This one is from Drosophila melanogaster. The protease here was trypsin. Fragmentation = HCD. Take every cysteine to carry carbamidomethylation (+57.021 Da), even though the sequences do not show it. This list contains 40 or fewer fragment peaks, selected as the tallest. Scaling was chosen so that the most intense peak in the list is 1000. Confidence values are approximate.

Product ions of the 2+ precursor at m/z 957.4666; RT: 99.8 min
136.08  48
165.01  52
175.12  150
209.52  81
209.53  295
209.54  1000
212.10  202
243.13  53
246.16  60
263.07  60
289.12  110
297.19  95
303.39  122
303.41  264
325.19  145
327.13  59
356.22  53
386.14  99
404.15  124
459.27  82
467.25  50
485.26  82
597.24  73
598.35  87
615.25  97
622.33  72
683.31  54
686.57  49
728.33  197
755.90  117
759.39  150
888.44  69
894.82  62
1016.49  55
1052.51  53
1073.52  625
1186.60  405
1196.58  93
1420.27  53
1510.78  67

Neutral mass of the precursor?
Mass (neutral) 1912.919 Da, computed as (m/z − 1.00728) × 2.

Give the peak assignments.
{"175.12": "y1", "246.16": "y2", "459.27": "y4", "622.33": "y5", "759.39": "y6", "888.44": "y7", "1016.49": "y8", "1073.52": "y9", "1186.60": "y10", "1510.78": "y13", "755.90": "y13^2", "289.12": "b2", "404.15": "b3", "615.25": "b5", "728.33": "b6", "386.14": "b3-18", "597.24": "b5-18", "212.10": "internal PN", "263.07": "internal M[Oxidation]D", "325.19": "internal PNI", "327.13": "internal DPN", "136.08": "Y immonium"}

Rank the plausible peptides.
[Formyl]-IM[Oxidation]DPNIIGQEHYNVAR 90%

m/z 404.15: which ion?
You are looking at b3 at m/z 404.15, which corresponds to the first 3 residues (IMD), charge 1+.

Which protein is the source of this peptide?
ATP synthase subunit beta, mitochondrial (ATPsynbeta, Q05825), residues 384 to 399 (shared; other genes: 1).

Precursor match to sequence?
Against the calculated m/z of 957.4623, the error is +4.4 ppm.